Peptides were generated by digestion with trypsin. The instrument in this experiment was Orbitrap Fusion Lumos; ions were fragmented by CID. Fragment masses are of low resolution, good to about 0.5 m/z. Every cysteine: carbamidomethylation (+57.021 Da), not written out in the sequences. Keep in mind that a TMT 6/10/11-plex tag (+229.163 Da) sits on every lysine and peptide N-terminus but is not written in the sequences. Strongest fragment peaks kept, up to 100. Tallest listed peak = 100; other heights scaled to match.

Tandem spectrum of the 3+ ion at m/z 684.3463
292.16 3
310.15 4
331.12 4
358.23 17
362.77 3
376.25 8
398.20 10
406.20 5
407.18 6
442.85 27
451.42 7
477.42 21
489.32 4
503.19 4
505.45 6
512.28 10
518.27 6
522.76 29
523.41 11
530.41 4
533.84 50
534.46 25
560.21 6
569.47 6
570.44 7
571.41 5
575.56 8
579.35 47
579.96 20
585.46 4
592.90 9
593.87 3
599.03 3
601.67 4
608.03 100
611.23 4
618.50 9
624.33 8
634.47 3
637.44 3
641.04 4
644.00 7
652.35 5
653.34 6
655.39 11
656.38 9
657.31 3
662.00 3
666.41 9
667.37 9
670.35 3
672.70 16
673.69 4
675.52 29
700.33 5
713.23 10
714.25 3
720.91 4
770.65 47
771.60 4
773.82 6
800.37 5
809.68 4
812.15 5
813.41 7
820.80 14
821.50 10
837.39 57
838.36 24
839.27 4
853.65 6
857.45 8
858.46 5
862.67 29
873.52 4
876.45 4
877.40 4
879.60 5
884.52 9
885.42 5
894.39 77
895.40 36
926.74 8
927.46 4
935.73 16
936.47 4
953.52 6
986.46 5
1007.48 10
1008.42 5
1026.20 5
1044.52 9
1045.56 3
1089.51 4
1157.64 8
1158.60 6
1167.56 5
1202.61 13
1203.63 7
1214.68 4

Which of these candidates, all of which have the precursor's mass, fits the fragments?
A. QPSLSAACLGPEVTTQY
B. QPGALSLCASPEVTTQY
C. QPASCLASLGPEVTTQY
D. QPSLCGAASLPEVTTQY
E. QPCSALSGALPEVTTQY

A, sequence QPSLSAACLGPEVTTQY. Looking at matched b and y ions, we get 14 for A, 6 for B, 11 for C, 7 for D and 7 for E.

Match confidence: 0.99
Labelled peaks:
292.16: y2-18
310.15: y2
358.23: b1
442.85: b7^2+
512.28: y4
522.76: b8^2+
579.35: b9^2+
608.03: b10^2+
611.23: y5
655.39: b4
720.91: b12^2+
770.65: b13^2+
813.41: b6
820.80: b14^2+
837.39: y7
838.36: y7 M+1
862.67: b15-18^2+
884.52: b7
885.42: b7 M+1
894.39: y8
895.40: y8 M+1
935.73: b16^2+
1007.48: y9
1008.42: y9 M+1
1044.52: b8
1045.56: b8 M+1
1157.64: b9
1158.60: b9 M+1
1167.56: y10
1214.68: b10